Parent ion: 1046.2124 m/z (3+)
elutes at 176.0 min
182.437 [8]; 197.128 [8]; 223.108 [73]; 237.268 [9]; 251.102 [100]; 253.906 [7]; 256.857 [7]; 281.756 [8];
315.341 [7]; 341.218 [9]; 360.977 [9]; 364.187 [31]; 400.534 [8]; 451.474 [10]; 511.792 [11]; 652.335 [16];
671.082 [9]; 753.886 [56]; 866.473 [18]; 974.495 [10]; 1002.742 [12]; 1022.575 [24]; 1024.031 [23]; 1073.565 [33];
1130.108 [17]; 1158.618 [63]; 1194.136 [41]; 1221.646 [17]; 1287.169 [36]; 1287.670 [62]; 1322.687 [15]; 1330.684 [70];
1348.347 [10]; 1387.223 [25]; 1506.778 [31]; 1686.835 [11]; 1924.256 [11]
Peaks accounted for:
ion	m/z
a2	223.11
b2	251.10
AGLV internal	341.22
b3	364.19
y8^2	511.79
y13^2	753.89
y7	866.47
y17^2	974.50
y8	1022.58
y18^2	1024.03
y19^2	1073.57
y20^2	1130.11
y21^2	1158.62
y22^2	1194.14
y24^2	1287.17
y24^2 M+1	1287.67
y25^2	1330.68
y26^2	1387.22
y13	1506.78
Top candidate: SYILSGEAGLVVNIVDASNPDRNLYLTSR
Est. probability: 90%
Mods: none; Formula: C137H222N38O46; Calculated mass: 3135.6200 Da; Intensity explained: 80%; Bonds covered: 13 of 28; Protein: Ferrous iron transport protein B (feoB-1, Q8KBP3); Residues: 92-120; Taxon: Chlorobaculum tepidum; Residues the ladder does not order: S1-Y2, G6-E7, N13-D16, A17-D21, N23-R29

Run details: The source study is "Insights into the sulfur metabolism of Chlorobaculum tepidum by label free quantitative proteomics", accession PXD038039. The sample material stems from Chlorobaculum tepidum TLS. Sample conditions: material: whole cell lysate; time: 40 hours post incubation. Proteolysis was carried out with trypsin. Fragmentation mode: HCD.